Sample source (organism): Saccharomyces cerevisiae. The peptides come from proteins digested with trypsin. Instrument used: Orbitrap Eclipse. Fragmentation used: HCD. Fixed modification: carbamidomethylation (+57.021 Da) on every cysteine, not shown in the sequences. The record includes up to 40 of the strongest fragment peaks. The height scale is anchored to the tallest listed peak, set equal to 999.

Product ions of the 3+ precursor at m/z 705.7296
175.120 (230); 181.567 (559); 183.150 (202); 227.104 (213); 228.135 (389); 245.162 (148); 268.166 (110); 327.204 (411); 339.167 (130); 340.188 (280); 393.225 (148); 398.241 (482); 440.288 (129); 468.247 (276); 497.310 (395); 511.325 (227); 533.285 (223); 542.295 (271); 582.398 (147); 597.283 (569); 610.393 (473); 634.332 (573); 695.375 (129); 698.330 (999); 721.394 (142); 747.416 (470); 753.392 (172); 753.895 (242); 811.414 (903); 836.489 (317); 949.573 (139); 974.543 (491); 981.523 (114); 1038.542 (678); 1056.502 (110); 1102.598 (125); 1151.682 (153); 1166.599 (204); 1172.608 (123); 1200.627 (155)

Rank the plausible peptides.
#1 AVGK(+42.01)VLPELQGK(+42.01)LTGM(+15.99)AFR (90%)

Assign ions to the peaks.
m/z 175.120: y1
m/z 227.104: int. PE
m/z 228.135: b3
m/z 327.204: int. VGK(+42.01)
m/z 340.188: int. LPE
m/z 393.225: y3
m/z 398.241: b4
m/z 440.288: int. GK(+42.01)VL
m/z 468.247: int. PELQ
m/z 497.310: b5
m/z 533.285: y5-CH4SO
m/z 582.398: a6
m/z 597.283: y5
m/z 610.393: b6
m/z 634.332: y6-CH4SO
m/z 695.375: int. PELQGK(+42.01)
m/z 698.330: y6
m/z 721.394: y13-CH4SO++
m/z 747.416: y7-CH4SO
m/z 753.392: y13++
m/z 753.895: y13++ isotope
m/z 811.414: y7
m/z 836.489: b8
m/z 949.573: b9
m/z 974.543: y9-CH4SO
m/z 981.523: y8
m/z 1038.542: y9
m/z 1102.598: y10-CH4SO
m/z 1166.599: y10

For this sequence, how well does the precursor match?
The computed m/z is 705.7259; the error is therefore +5.3 ppm.

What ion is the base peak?
The signal at m/z 698.330 is annotated y6: the last 6 residues (TGMAFR), charge 1+.

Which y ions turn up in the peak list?
y1, y3, y5, y6, y7, y8, y9, y10 and y13.

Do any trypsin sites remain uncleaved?
No, none.